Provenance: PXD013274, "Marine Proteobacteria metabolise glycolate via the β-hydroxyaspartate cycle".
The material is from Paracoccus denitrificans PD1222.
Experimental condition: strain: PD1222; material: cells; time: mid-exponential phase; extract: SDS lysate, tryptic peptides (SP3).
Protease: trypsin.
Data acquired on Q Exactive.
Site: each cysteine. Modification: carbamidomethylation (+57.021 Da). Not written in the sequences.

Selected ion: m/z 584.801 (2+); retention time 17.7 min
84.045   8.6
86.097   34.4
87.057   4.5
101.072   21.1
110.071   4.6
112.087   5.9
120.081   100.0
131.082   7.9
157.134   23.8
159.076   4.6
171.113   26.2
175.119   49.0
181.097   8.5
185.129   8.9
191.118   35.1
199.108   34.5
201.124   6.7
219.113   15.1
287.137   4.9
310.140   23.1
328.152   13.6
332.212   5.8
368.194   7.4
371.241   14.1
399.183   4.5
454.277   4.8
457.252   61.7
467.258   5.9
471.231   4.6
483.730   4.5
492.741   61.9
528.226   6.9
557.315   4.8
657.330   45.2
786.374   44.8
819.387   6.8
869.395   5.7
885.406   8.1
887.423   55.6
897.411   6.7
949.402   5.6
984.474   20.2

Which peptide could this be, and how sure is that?
LAPTEAEPQGR
Assignment confidence: almost certain

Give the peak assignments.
[(84.045, "Imm-E-H2O"), (86.097, "Imm-L/I"), (101.072, "Imm-Q"), (112.087, "Imm-R-NH3"), (157.134, "a2"), (171.113, "PT-CO internal"), (175.119, "y1"), (181.097, "PT-H2O internal"), (185.129, "b2"), (199.108, "PT internal"), (310.140, "PTE-H2O internal"), (328.152, "PTE internal"), (457.252, "y4"), (492.741, "y9 2+"), (528.226, "PTEAE internal"), (657.330, "y6"), (786.374, "y7"), (887.423, "y8"), (984.474, "y9")]

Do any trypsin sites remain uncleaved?
None were missed.

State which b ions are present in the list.
b2.